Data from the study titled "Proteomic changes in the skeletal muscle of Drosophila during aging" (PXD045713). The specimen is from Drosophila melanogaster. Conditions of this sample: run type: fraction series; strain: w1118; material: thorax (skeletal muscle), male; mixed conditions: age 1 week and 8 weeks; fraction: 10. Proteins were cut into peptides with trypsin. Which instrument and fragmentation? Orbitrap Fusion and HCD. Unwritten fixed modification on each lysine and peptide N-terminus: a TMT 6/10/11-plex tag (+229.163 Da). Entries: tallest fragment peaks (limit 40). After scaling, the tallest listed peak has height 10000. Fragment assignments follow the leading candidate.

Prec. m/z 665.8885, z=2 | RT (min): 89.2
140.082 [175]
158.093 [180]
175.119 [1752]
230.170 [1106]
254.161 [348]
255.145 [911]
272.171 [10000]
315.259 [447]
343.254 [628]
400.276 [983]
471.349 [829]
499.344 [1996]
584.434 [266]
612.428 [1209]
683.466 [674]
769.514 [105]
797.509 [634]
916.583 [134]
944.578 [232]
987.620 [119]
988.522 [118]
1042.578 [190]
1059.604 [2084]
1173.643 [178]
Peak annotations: 175.119 = y_1 | 272.171 = y_2 | 988.522 = y_9 | 343.254 = b_1 | 400.276 = b_2 | 499.344 = b_3 | 612.428 = b_4 | 683.466 = b_5 | 797.509 = b_6 | 944.578 = b_7 | 1059.604 = b_8 | 158.093 = y_1-NH3 | 254.161 = y_2-H2O | 255.145 = y_2-NH3 | 1042.578 = b_8-NH3 | 315.259 = a_1 | 471.349 = a_3 | 584.434 = a_4 | 769.514 = a_6 | 916.583 = a_7 | 230.170 = tag ion
Interpretation: LGVIANFDPR, 0.99
Theoretical neutral mass: 1329.7608 Da
Error: +1.3 ppm
Share of listed intensity explained: 98%
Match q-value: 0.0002
Source protein: Rhythmically expressed gene 2 protein (Reg-2, Q94915)
Protein positions: 138-147
Precursor neutral mass: 1329.762 Da
Residues the ladder does not order: none